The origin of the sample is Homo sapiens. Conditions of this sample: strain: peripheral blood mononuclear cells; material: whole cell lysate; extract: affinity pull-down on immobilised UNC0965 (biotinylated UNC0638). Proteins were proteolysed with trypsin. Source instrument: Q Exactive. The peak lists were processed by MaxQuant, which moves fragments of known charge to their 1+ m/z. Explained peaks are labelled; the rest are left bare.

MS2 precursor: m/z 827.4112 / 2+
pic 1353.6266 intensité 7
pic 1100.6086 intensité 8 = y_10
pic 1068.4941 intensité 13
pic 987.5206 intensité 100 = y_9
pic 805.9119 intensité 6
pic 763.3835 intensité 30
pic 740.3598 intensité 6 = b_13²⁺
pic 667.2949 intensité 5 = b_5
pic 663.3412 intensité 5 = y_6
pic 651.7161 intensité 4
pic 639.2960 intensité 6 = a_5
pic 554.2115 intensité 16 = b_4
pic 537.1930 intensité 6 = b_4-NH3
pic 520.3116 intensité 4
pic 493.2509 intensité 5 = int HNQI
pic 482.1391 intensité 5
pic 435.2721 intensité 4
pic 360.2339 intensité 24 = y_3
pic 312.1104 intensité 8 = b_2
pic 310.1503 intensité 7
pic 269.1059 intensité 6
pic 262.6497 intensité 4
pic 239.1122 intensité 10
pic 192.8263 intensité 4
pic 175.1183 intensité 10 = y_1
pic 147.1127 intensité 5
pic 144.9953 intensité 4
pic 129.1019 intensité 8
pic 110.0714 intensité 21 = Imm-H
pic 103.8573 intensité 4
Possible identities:
#1 (+43.01)-MHNQIPQVTSDGKR (35%)
#2 something else (65%)